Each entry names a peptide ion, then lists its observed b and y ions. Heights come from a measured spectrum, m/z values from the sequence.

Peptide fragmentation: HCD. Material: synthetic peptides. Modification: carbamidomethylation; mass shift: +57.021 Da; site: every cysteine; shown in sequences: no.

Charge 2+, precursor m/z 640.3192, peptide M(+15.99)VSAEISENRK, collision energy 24
147.113, 4 <y1>
247.111, 51 <b2>
334.143, 17 <b3>
405.180, 7 <b4>
417.257, 13 <y3>
517.267, 33 <y9²⁺>
534.223, 21 <b5>
546.299, 7 <y4>
566.801, 6 <y10²⁺>
567.266, 9 <b10²⁺>
633.331, 54 <y5>
647.307, 14 <b6>
734.339, 3 <b7>
746.416, 36 <y6>
863.382, 4 <b8>
875.458, 30 <y7>
946.495, 27 <y8>
1033.527, 100 <y9>
1132.596, 6 <y10>

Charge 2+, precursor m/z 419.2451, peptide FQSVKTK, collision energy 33
147.113, 24 <y1>
248.160, 32 <y2>
276.134, 29 <b2>
345.711, 3 <y6²⁺>
363.166, 5 <b3>
376.255, 32 <y3>
475.324, 15 <y4>
562.356, 100 <y5>
690.414, 21 <y6>

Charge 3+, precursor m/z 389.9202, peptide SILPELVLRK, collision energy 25
201.123, 19 <b2>
303.214, 1 <y2>
314.207, 2 <b3>
379.250, 2 <y6²⁺>
411.260, 2 <b4>
416.298, 7 <y3>
427.777, 100 <y7²⁺>
484.319, 72 <y8²⁺>
515.366, 8 <y4>
628.450, 13 <y5>
757.493, 13 <y6>
854.546, 6 <y7>

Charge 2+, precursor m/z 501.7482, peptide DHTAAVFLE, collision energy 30
148.060, 69 <y1>
253.093, 10 <b2>
261.145, 40 <y2>
354.141, 8 <b3>
371.680, 2 <b7²⁺>
408.213, 2 <y3>
425.178, 12 <b4>
496.215, 40 <b5>
595.283, 100 <b6>
742.352, 83 <b7>
855.436, 9 <b8>

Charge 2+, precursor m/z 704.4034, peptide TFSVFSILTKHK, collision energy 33
147.113, 23 <y1>
249.123, 76 <b2>
284.172, 36 <y2>
336.155, 48 <b3>
412.267, 11 <y3>
435.224, 8 <b4>
487.295, 12 <y8²⁺>
513.314, 25 <y4>
536.829, 5 <y9²⁺>
580.345, 32 <y10²⁺>
626.398, 31 <y5>
631.351, 4 <b11²⁺>
653.880, 13 <y11²⁺>
669.324, 4 <b6>
739.482, 18 <y6>
826.515, 63 <y7>
973.583, 100 <y8>
1072.651, 23 <y9>
1159.683, 68 <y10>

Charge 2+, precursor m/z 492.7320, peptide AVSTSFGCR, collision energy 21
171.113, 35 <b2>
258.145, 10 <b3>
359.193, 1 <b4>
392.171, 15 <y3>
407.679, 19 <y7²⁺>
446.225, 4 <b5>
457.213, 4 <y8²⁺>
539.240, 27 <y4>
593.293, 2 <b6>
626.271, 26 <y5>
727.319, 17 <y6>
814.351, 100 <y7>

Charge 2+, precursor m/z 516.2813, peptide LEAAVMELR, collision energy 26
175.119, 2 <y1>
243.134, 53 <b2>
288.203, 6 <y2>
314.171, 17 <b3>
324.181, 2 <y5²⁺>
385.208, 8 <b4>
417.246, 6 <y3>
484.277, 3 <b5>
548.286, 30 <y4>
647.354, 29 <y5>
718.392, 28 <y6>
789.429, 100 <y7>
918.471, 14 <y8>

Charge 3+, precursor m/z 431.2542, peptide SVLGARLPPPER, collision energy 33
175.119, 15 <y1>
187.108, 11 <b2>
298.164, 2 <y5²⁺>
401.214, 5 <y3>
468.275, 3 <y8²⁺>
496.785, 32 <y9²⁺>
498.267, 7 <y4>
553.327, 100 <y10²⁺>
584.352, 1 <b6>
595.320, 16 <y5>
602.862, 2 <y11²⁺>
708.404, 5 <y6>